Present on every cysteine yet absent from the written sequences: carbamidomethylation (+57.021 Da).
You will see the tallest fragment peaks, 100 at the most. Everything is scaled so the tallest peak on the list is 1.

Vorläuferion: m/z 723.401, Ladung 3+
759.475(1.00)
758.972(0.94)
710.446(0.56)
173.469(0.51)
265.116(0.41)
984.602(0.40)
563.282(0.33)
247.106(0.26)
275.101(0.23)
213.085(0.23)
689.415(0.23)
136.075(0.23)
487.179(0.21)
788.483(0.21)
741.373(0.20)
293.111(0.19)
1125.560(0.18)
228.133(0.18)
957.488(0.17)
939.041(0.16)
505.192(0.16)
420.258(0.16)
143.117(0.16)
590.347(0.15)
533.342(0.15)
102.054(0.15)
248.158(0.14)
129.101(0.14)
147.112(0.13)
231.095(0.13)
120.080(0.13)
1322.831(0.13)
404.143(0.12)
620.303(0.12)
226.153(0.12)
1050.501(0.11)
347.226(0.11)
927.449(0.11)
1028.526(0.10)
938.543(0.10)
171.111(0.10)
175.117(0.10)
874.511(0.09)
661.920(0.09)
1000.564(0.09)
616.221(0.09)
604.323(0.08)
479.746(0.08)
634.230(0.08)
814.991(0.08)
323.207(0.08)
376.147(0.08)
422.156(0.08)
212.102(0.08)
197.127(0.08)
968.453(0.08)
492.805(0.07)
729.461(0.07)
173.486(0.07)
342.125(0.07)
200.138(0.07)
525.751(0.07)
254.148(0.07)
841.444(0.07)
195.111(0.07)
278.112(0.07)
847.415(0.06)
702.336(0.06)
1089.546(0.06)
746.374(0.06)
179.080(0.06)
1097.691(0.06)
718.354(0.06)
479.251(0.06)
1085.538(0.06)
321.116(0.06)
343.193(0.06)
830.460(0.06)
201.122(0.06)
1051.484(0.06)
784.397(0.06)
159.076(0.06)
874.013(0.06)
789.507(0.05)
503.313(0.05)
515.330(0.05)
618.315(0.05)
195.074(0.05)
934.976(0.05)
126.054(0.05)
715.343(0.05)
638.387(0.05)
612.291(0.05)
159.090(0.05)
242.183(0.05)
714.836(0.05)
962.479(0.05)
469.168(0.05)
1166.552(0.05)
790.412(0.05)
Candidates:
1) EYETEPPPKLPVVVSGVVTK | 0.99
Mods: none
Elemental formula: C100H162N22O31
Calculated monoisotopic mass: 2167.1776 Da
Explained intensity: 52%
Bond coverage: 14 of 19
Protein match: Death-associated 1 (ROHU_014733, A0A498NSA5)
Residues: 47-66
Observed mass: 2167.181 Da
Matched peaks:
m/z 147.112: y1+
m/z 248.158: y2+
m/z 347.226: y3+
m/z 503.313: y5+
m/z 590.347: y6+
m/z 689.415: y7+
m/z 788.483: y8+
m/z 984.602: y10+
m/z 492.805: y10++
m/z 1097.691: y11+
m/z 1322.831: y13+
m/z 661.920: y13++
m/z 710.446: y14++
m/z 758.972: y15++
m/z 874.013: y17++
m/z 938.543: y18++
m/z 293.111: b2+
m/z 422.156: b3+
m/z 129.101: y1-H2O+
m/z 275.101: b2-H2O+
m/z 404.143: b3-H2O+
m/z 505.192: b4-H2O+
m/z 634.230: b5-H2O+
m/z 102.054: a1+
m/z 265.116: a2+
m/z 323.207: internal PPK
m/z 343.193: internal VVSG
m/z 420.258: internal PPPK
m/z 533.342: internal PPPKL
m/z 136.075: immonium Y
m/z 759.475: y15++ isotope
m/z 874.511: y17++ isotope
m/z 939.041: y18++ isotope

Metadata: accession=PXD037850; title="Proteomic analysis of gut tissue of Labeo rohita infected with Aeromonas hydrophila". Sample organism: Labeo rohita. Sample details: material: intestine tissue; treatment: vehicle (PBS injection); time: 48 hours post infection. Digestion enzyme: trypsin. Instrument and fragmentation method: Orbitrap Fusion, HCD.